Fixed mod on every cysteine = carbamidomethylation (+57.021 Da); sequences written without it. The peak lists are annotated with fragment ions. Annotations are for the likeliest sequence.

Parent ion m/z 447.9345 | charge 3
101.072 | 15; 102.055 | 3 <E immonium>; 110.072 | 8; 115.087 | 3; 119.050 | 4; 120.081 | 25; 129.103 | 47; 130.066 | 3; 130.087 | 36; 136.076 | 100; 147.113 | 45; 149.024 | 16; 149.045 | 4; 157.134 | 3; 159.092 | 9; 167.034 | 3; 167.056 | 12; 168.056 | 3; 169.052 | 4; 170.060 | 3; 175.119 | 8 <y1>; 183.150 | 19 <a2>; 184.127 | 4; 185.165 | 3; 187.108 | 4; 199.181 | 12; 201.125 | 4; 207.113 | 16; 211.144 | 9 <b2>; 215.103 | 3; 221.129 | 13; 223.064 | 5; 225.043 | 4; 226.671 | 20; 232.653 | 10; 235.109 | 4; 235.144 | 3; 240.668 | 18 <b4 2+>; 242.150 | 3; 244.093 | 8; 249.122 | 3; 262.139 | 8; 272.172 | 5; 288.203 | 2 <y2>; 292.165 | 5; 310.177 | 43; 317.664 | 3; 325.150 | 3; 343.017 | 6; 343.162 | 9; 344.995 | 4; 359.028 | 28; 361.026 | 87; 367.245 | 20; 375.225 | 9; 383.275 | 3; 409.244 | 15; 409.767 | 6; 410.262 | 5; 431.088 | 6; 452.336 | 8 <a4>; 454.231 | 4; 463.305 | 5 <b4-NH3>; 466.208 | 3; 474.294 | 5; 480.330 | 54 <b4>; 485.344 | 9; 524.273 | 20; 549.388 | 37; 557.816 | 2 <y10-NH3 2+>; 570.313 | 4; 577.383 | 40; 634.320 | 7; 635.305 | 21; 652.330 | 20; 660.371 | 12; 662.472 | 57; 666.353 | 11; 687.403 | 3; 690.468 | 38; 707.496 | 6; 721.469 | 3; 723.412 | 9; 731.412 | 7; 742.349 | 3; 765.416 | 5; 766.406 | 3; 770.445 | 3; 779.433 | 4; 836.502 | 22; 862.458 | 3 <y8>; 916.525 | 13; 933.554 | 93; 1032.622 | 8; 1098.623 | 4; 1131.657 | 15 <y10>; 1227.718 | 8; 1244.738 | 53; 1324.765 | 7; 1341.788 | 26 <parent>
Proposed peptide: IPLRSTGETVLR
Confidence in the match: very low
Measured neutral mass: 1340.782 Da

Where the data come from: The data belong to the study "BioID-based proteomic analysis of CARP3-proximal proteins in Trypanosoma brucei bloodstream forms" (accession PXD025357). Species sampled: Trypanosoma brucei. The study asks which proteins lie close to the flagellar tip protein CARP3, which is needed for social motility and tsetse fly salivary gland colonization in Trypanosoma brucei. The sample: material: cells; time: bloodstream form. Cleaved with trypsin. The mass spectrometer used for acquisition was Q Exactive. Peaks come from MaxQuant's processed lists, in which most multiply charged fragments are given as 1+.